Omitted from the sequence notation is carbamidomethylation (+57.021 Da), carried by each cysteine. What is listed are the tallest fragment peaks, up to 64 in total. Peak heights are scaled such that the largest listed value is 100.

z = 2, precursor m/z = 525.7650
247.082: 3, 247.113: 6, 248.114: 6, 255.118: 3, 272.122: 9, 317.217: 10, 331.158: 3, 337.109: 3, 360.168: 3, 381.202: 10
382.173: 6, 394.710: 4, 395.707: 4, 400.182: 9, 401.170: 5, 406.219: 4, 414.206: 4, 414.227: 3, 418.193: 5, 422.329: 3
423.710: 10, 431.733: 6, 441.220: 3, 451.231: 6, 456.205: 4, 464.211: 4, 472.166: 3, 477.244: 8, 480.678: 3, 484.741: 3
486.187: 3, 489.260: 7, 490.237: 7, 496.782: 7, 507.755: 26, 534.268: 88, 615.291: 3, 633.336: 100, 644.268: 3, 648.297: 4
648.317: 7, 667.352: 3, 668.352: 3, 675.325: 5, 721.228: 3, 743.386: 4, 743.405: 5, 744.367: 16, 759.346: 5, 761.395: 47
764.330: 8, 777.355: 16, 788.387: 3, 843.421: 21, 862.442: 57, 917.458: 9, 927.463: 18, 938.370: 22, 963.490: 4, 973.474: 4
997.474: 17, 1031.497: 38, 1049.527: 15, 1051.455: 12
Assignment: STTQVGCGIK, 99%
Modified residues: only the fixed ones; Chemical formula: C42H75N13O16S; Error: -2.0 ppm; Share of listed intensity explained: 50%; Bond coverage: 7 of 9; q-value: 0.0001; Source protein: Protein PRY1 (PRY1, P47032); Organism: Saccharomyces cerevisiae; Measured neutral mass: 1049.515 Da; Residues whose order the peaks leave open: G8-K10
Interpreted peaks:
y_6	633.336
y_5	534.268
y_8	862.442
y_7	761.395
y_7-NH3	744.367
y_7++	381.202
y_3	317.217
b_4-H2O	400.182
b_3-H2O	272.122
y_4	477.244
b_4	418.193
b_4-NH3	401.170
y_9	963.490
internal TTQ	331.158

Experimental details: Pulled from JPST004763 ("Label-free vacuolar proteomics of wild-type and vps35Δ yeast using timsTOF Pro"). The sample is from Saccharomyces cerevisiae. The peptides result from digestion with trypsin. Recorded on timsTOF Pro.